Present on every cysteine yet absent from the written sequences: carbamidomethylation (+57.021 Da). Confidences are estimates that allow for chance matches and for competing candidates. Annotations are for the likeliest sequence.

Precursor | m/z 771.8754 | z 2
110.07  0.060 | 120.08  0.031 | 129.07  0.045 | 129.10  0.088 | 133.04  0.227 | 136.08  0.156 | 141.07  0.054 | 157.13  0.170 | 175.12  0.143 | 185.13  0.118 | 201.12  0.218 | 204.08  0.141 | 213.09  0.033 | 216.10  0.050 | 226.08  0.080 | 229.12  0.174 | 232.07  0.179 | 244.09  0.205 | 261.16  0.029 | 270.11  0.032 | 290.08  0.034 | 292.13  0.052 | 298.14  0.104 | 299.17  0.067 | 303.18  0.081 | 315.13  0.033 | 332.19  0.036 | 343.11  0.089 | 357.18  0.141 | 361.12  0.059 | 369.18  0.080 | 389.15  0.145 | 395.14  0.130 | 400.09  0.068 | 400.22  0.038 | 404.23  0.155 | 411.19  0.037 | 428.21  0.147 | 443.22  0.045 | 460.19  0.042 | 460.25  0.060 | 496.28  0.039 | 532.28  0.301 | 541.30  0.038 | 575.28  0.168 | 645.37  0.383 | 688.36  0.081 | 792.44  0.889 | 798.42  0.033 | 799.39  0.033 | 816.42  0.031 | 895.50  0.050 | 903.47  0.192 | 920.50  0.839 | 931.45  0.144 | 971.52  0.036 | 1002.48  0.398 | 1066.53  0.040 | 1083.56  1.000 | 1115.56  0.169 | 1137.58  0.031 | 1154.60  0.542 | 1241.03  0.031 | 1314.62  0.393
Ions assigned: y1 +R (175.12), y2 +Q (303.18), y3 +T (404.23), y4 +Q (532.28), y5 +I (645.37), y6 +F (792.44), y7 +Q (920.50), y8 +Y (1083.56), y9 +A (1154.60), y10 +C (1314.62), b2 +VE (229.12), b3 +C (389.15), b4 +A (460.19), y7-NH3 (903.47), y8-NH3 (1066.53), a2 (201.12), internal CA-CO (204.08), internal CA (232.07), internal EC (290.08), internal YQ (292.13), internal ECA-H2O (343.11), internal ECA (361.12), internal CAY (395.14), Imm-F (120.08), Imm-C(cam) (133.04), Imm-Y (136.08)
Peptide matches:
1) VECAYQFIQTQR - very high, 99%
PTMs: only the fixed ones; Formula: C67H103N19O21S; Calculated mass: 1541.7297 Da; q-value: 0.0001; Protein match: UBX domain-containing protein 4 (A0A3Q0KDE0); Protein positions: 164-175; Neutral mass: 1541.736 Da; Stretches of unproven order: V1-E2

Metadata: The sample was sourced from Schistosoma mansoni. Experimental condition: material: esophageal fragment; time: adult, 45 days after mouse infection. The peptides come from proteins digested with trypsin.